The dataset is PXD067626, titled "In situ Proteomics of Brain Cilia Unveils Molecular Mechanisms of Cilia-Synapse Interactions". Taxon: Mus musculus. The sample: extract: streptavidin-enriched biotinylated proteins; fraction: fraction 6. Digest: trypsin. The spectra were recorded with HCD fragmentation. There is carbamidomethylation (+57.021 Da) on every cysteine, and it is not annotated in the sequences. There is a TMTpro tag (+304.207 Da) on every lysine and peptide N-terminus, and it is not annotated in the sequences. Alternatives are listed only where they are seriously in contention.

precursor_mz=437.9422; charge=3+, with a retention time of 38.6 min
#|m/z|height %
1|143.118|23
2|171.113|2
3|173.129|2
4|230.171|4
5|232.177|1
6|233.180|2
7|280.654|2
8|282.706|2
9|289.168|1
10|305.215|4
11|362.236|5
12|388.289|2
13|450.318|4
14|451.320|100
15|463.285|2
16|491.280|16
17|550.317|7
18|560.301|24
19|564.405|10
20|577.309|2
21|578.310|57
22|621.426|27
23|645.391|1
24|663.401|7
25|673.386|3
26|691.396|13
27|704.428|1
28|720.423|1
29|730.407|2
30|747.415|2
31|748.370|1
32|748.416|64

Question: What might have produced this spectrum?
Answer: GESLGIK
Match confidence: almost certain, 99%
Also possible: none found

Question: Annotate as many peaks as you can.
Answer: 143.118 is int LG-CO | 171.113 is int LG | 282.706 is y2++ | 305.215 is intact tag | 362.236 is b1 | 451.320 is y1 | 463.285 is a2 | 491.280 is b2 | 550.317 is a3 | 560.301 is b3-H2O | 564.405 is y2 | 578.310 is b3 | 621.426 is y3 | 663.401 is a4 | 673.386 is b4-H2O | 691.396 is b4 | 720.423 is a5 | 730.407 is b5-H2O | 748.416 is b5